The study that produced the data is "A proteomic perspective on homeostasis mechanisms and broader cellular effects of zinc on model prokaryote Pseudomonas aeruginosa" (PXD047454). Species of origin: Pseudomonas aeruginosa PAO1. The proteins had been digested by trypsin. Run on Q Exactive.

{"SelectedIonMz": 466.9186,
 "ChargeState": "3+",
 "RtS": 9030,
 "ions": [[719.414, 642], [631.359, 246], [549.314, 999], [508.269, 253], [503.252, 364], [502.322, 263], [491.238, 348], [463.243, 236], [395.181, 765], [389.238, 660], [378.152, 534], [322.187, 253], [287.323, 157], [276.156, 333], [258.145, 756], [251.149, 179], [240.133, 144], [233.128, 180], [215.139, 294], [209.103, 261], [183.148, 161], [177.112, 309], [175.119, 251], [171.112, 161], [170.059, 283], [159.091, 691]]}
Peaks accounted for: 276.156 = y2 +EK; 389.238 = y3 +L; 502.322 = y4 +L; 631.359 = y5 +E; 395.181 = b3 +WAH; 508.269 = b4 +L; 258.145 = y2-H2O; 209.103 = internal-AH; 251.149 = internal-HL; 322.187 = internal-AHL; 503.252 = internal-LPYE; 159.091 = imm. W
Proposed peptide: WAHLPYELLEK
Confidence: 99%
Competing matches: -
Mods: none
Calculated mass: 1397.7343 Da
Explained intensity: 52%
Cleavages seen: 6 of 10
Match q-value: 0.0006
Source protein: GMP synthase [glutamine-hydrolyzing] (guaA, Q9HXM6)
Observed mass: 1397.734 Da
Stretches of unproven order: W1-H3, P5-Y6, E10-K11